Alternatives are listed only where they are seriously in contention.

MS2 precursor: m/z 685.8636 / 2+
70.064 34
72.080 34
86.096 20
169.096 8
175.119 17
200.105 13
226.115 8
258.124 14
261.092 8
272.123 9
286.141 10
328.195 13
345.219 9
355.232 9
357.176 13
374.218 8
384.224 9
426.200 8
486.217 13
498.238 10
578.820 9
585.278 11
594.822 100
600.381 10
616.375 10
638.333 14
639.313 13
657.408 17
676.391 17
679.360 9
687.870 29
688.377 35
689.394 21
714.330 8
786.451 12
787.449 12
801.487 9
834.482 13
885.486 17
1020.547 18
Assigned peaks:
  72.08 immonium V
  86.10 immonium L/I
  175.12 y1
  272.12 int. AAE
  286.14 b3
  355.23 int. LIQ
  357.18 b4
  374.22 y3
  486.22 b5
  578.82 y11^2
  585.28 b6
  600.38 y5
  657.41 y6
  714.33 b7
  786.45 y7
Best hit: VDAAEVEGLIQAR
Posterior probability: 99%
Mods: none | Mass error: -5.5 ppm | Explained intensity: 31% | Cleavages seen: 9 of 12 | Source protein: Cysteine--tRNA ligase (cysS, Q88IU4) | Location: 409-421 | Species: Pseudomonas putida | Observed mass: 1369.713 Da | Order not fixed by the main ion series: V1-D2, Q11-A12

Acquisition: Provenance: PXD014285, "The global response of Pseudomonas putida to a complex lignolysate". The sample derives from Pseudomonas putida KT2440. Pseudomonas putida KT2440 was grown on a lignin-derived liquor from sorghum biomass (BCD liquor) and on a model aromatic compound to compare global protein responses. Proteomics of cell pellets was compared across culture conditions and growth times. Proteins were digested with trypsin. Data were collected on 6550 iFunnel Q-TOF LC/MS.